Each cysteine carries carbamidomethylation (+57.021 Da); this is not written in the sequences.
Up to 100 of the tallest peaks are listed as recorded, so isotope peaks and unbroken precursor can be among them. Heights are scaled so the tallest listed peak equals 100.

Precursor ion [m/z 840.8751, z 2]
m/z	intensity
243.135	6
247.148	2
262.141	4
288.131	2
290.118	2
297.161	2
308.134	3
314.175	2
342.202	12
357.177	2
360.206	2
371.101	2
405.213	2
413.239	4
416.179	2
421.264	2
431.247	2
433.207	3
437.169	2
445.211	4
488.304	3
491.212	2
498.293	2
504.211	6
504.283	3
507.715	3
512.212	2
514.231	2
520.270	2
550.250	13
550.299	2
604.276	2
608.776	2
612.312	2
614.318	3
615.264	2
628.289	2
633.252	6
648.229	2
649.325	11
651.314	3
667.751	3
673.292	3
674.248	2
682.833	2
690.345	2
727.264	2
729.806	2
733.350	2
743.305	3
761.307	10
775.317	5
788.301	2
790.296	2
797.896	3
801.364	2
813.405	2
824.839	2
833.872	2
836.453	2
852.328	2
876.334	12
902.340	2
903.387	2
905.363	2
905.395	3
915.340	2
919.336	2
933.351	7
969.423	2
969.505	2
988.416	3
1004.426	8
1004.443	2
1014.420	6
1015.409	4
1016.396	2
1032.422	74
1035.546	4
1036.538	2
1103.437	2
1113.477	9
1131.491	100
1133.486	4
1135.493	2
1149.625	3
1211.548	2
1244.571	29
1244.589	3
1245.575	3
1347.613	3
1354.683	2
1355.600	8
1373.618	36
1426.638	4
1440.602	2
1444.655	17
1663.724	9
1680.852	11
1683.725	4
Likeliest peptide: LDQM(ox)EQDGVVLEAMS
Match confidence: secure
Chemical formula: C68H113N17O28S2; Calculated mass: 1679.7382 Da; Error: -1.5 ppm; Share of listed intensity explained: 62%; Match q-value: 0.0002; Source protein: Transcriptional repressor MprA (mprA, P0ACS1); Organism: Escherichia coli
Peak assignments: 290.118 is y3-H2O; 342.202 is internal VLE; 357.177 is b3; 413.239 is internal VLEA; 437.169 is y4; 445.211 is internal LEAM; 504.211 is b4; 550.250 is y5; 633.252 is b5; 649.325 is y6; 743.305 is b6-H2O; 761.307 is b6; 876.334 is b7; 905.363 is a8; 915.340 is b8-H2O; 933.351 is b8; 1004.426 is a9; 1014.420 is b9-H2O; 1015.409 is b9-NH3; 1032.422 is b9; 1113.477 is b10-H2O; 1131.491 is b10; 1244.589 is b11; 1355.600 is b12-H2O; 1373.618 is b12; 1426.638 is b13-H2O; 1444.655 is b13

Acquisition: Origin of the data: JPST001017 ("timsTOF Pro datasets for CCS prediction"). Sample organism: Escherichia coli. Sample conditions: run type: fraction series; extract: tryptic digest, SCX StageTip fractionation; fraction: SCX fraction 2. The protein sample was treated with trypsin for digestion. The instrument in this experiment was timsTOF Pro.